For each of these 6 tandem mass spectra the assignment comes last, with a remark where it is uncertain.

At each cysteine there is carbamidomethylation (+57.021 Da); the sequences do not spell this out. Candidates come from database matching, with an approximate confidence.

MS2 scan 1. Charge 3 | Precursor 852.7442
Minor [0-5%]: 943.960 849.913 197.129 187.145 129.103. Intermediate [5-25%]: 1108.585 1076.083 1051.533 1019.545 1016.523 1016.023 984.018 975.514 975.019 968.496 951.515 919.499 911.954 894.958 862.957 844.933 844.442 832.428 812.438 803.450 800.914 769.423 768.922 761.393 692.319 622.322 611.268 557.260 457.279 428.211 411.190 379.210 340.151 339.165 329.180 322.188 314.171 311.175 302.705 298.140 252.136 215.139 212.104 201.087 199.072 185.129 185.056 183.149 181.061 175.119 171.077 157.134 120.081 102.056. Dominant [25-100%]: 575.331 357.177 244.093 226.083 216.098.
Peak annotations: {"y1 +R": 175.119, "y2 +F": 322.188, "y3 +G": 379.210, "y5 +PV": 575.331, "y15++": 849.913, "b2 +NE": 244.093, "b3 +L": 357.177, "b4 +A": 428.211, "b5 +E": 557.260, "y15-H3PO4++": 800.914, "y16-H3PO4++": 844.442, "y17-H3PO4++": 894.958, "y19-H3PO4++": 1016.023, "y20-H3PO4++": 1051.533, "b2-H2O": 226.083, "b3-H2O": 339.165, "b3-NH3": 340.151, "b4-NH3": 411.190, "a2": 216.098, "a3": 329.180, "int(LA-CO)": 157.134, "int(LA)": 185.129, "int(LT-CO)": 187.145, "int(PV)": 197.129, "int(AE)": 201.087, "int(LT)": 215.139, "int(ELA)": 314.171, "imm(E)": 102.056, "imm(F)": 120.081, "y19-H3PO4++ M+1": 1016.523}
Sequence: NELAELTSPTLTRPGSM(+15.99)S(+79.97)PVGFR
Posterior probability: 70%
Other possibilities: NELAELTSPTLTRPGS(+79.97)M(+15.99)SPVGFR - 15%

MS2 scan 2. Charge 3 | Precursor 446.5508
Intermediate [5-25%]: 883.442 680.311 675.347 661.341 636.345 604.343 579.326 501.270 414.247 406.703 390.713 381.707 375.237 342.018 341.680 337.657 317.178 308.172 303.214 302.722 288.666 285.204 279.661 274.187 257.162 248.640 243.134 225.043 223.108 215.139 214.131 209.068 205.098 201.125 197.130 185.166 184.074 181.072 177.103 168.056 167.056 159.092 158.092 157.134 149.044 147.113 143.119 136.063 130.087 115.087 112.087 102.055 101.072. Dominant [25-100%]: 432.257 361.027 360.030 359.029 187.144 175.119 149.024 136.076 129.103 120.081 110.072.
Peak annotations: {"y1 +R": 175.119, "y2 +V": 274.187, "y3 +T": 375.237, "y4 +G": 432.257, "y5 +F": 579.326, "y6 +G": 636.345, "b2 +RK": 285.204, "y1-NH3": 158.092, "y2-NH3": 257.162, "y4-H2O": 414.247, "b6-H3PO4": 661.341, "imm(R-NH3)": 112.087, "imm(F)": 120.081, "imm(Y)": 136.076}
Sequence: RKSS(+79.97)YGFGTVR
Posterior probability: 50%
Other possibilities: RKS(+79.97)SYGFGTVR - 40%

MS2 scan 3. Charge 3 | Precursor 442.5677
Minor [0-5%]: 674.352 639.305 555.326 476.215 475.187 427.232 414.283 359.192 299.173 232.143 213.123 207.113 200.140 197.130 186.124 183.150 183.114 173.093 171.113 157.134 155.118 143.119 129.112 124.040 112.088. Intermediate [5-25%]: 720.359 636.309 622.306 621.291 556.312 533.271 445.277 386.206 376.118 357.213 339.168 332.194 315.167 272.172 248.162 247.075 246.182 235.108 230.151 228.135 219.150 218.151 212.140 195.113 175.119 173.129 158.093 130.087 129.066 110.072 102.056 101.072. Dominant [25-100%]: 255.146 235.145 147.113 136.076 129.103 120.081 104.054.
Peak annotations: {"y1 +K": 147.113, "y2 +A": 218.151, "y3 +N": 332.194, "y4 +L": 445.277, "b2 +KT": 230.151, "y1-H2O": 129.103, "y1-NH3": 130.087, "y2-H2O": 200.140, "y3-NH3": 315.167, "y5-NH3": 556.312, "b2-H2O": 212.140, "b2-NH3": 213.123, "b5-H2O": 533.271, "int(LNA)": 299.173, "int(QLNA)": 427.232, "imm(Q)": 101.072, "imm(M)": 104.054, "imm(Y)": 136.076}
Sequence: KTAYSAMQLNAK
Posterior probability: 90%

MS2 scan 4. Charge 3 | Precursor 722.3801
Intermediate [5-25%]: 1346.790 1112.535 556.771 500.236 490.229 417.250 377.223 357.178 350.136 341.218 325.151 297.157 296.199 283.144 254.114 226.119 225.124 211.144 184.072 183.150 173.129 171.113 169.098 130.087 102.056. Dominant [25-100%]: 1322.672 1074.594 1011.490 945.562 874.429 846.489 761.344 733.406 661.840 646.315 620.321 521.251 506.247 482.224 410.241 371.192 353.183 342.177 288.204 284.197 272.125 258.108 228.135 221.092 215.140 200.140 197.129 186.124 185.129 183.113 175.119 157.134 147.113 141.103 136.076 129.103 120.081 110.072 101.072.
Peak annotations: {"y1 +R": 175.119, "y2 +I": 288.204, "y3 +E": 417.250, "y5 +ND": 646.315, "y6 +D": 761.344, "y7 +I": 874.429, "y8 +H": 1011.490, "y8++": 506.247, "y9 +T": 1112.535, "y9++": 556.771, "y11 +PL": 1322.672, "y11++": 661.840, "b3 +GGL": 228.135, "b4 +N": 342.177, "b4-NH3": 325.151, "a3": 200.140, "int(LNI)": 341.218, "imm(E)": 102.056, "imm(H)": 110.072}
Sequence: GGLNITSTVPLTHIDNDEIR
Posterior probability: 99%

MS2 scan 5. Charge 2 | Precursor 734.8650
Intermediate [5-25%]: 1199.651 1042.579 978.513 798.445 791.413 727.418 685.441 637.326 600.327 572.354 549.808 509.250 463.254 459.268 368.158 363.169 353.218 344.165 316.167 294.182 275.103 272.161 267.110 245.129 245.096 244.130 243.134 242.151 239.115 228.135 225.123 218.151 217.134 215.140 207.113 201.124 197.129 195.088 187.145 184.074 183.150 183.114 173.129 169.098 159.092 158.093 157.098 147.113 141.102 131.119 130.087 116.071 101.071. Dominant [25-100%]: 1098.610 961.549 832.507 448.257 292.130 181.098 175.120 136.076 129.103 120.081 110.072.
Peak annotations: {"y1 +K": 147.113, "y2 +F": 294.182, "y4 +PG": 448.257, "y7 +PM(+15.99)V": 791.413, "b2 +YQ": 292.130, "b3 +A": 363.169, "y1-H2O": 129.103, "y1-NH3": 130.087, "y7-CH4SO": 727.418, "y10-CH4SO": 1042.579, "b2-NH3": 275.103, "int(APF)": 316.167, "int(PM(+15.99)V)": 344.165, "imm(Q)": 101.071, "imm(F)": 120.081, "imm(Y)": 136.076}
Sequence: YQAPFAPM(+15.99)VPGFK
Posterior probability: 99%

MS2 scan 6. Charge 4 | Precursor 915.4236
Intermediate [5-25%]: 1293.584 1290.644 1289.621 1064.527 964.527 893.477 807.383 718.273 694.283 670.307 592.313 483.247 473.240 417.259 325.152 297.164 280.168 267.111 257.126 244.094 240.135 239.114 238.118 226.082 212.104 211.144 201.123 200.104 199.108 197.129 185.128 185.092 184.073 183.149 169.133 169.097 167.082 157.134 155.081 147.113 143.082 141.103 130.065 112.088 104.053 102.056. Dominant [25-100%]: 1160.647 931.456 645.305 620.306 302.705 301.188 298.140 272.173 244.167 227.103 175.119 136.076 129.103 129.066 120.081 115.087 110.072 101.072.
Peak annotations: {"y1 +K": 147.113, "y4 +GGR": 417.259, "y9": 1064.527, "y11 +ND": 1293.584, "y17++": 931.456, "b5": 718.273, "b11++": 694.283, "y1-H2O": 129.103, "b3-H3PO4": 297.164, "b4-H3PO4": 483.247, "b5-H3PO4": 620.306, "b8-H3PO4++": 473.240, "b11-H3PO4": 1289.621, "b11-H3PO4++": 645.305, "int(EGG-H2O)": 226.082, "int(EGG)": 244.094, "int(PEA)": 298.140, "int(PLDQTD)": 670.307, "imm(Q)": 101.072, "imm(E)": 102.056, "imm(H)": 110.072, "imm(R-NH3)": 112.088, "imm(F)": 120.081}
Sequence: RAS(+79.97)WHPLDQTDPEALPSASLLNDEQNFEGGRK
Posterior probability: 90%

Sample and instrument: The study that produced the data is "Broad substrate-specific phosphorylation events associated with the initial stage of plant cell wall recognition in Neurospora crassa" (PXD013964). Organism of origin: Neurospora crassa. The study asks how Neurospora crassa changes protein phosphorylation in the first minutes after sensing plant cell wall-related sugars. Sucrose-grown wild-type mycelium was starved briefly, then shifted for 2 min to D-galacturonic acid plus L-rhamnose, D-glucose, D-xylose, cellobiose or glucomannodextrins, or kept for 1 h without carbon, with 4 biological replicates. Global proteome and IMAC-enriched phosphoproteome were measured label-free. Digestion enzyme: trypsin. Instrument used: Q Exactive.